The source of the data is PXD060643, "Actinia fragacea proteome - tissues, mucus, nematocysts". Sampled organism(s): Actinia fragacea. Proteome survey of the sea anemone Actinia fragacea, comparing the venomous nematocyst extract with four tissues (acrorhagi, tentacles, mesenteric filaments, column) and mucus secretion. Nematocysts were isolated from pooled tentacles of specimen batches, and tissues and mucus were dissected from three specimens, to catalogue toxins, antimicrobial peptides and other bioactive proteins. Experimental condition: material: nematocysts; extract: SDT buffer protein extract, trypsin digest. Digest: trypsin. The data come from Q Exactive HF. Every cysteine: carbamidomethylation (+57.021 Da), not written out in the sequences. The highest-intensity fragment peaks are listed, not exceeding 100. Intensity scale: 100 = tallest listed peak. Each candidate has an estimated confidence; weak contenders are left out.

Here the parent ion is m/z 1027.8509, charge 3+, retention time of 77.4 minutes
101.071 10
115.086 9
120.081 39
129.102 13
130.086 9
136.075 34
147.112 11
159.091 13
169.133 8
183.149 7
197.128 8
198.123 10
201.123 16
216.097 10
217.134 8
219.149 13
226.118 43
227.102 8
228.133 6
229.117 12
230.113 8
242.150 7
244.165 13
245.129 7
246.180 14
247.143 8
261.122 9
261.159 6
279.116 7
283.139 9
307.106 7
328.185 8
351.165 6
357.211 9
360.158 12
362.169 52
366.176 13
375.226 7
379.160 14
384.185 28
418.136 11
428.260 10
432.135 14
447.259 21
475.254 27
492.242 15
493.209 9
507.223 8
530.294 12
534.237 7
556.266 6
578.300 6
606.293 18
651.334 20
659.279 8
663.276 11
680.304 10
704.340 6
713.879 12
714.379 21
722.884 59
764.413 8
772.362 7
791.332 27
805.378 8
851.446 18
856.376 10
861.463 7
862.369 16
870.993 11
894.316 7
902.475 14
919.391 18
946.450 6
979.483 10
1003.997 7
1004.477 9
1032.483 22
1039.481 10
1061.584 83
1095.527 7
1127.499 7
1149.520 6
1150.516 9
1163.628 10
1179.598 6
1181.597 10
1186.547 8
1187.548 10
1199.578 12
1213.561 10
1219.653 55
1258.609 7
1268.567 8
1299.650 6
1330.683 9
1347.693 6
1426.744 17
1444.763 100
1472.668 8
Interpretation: FVDLMPYLCEQAGLPQGTPLSIFEEVK
Confidence: near certain
PTMs: only the fixed ones; Molecular formula: C141H217N31O42S2; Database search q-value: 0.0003; Source protein: Ubiquitin carboxyl-terminal hydrolase (LOC116292686, A0A6P8HTE0); Protein positions: 536-562; Neutral mass: 3080.531 Da
Explained peaks:
Q immonium: 101.071
F immonium: 120.081
y1-18: 129.102
y1-17: 130.086
Y immonium: 136.075
y1: 147.112
internal PQ-28: 198.123
internal LS: 201.123
internal LM-28: 217.134
a2: 219.149
internal PQ: 226.118
internal DL: 229.117
internal AGL: 242.150
internal LM: 245.129
y2: 246.180
b2: 247.143
internal PY: 261.122
internal IF: 261.159
internal PQG: 283.139
internal VDL: 328.185
y3-18: 357.211
internal DLM: 360.158
b3: 362.169
y3: 375.226
internal PQGT: 384.185
internal CEQ: 418.136
a4: 447.259
b4: 475.254
internal PYLC: 534.237
a5: 578.300
b5: 606.293
y5: 651.334
internal PYLCE: 663.276
y13-18(2+): 713.879
y13(2+): 722.884
y6: 764.413
internal PYLCEQ: 791.332
y7: 851.446
b8: 979.483
y9: 1061.584
y11: 1219.653
b10: 1268.567
y12-17: 1330.683
y13-18: 1426.744
y13: 1444.763